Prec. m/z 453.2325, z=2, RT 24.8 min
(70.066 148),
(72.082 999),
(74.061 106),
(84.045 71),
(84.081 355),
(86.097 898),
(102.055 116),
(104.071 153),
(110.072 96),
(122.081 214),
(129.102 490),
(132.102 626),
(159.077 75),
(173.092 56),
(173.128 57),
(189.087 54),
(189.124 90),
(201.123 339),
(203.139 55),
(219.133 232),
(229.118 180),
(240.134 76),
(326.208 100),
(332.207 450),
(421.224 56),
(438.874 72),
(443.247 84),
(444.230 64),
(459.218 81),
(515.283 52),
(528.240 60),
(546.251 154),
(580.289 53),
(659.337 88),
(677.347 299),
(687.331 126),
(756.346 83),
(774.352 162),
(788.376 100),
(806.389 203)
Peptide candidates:
1. VEKGTGDSL 99%
Molecular formula: C37H64N10O16
Calculated monoisotopic mass: 904.4502 Da
Matched intensity: 64%
Bond coverage: 5 of 8
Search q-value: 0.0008
Source protein: Serine/arginine-rich splicing factor 11 (SRSF11, Q05519)
Organism: Homo sapiens
Neutral mass: 904.450 Da
Labelled peaks: immonium V 72.082 | immonium T 74.061 | immonium E-H2O 84.045 | immonium K-NH3 84.081 | immonium L/I 86.097 | immonium E 102.055 | y1 132.102 | internal GT 159.077 | a2 201.123 | y2 219.133 | b2 229.118 | p-H2O++ 444.230 | b5 515.283 | y7-H2O 659.337 | y7 677.347 | b7 687.331 | b8-H2O 756.346 | y8-H2O 788.376 | y8 806.389

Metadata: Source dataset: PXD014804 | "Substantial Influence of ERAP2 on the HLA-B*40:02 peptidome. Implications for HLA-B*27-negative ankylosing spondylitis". Species: Homo sapiens. Recorded for this sample: strain: HMy2.C1R transfected with HLA-B*40:02; material: B lymphoblastoid cells; extract: HLA class I-bound peptides (W6/32 immunoaffinity, acid elution). The peptides were analyzed without enzymatic digestion. Acquisition: HCD on Q Exactive.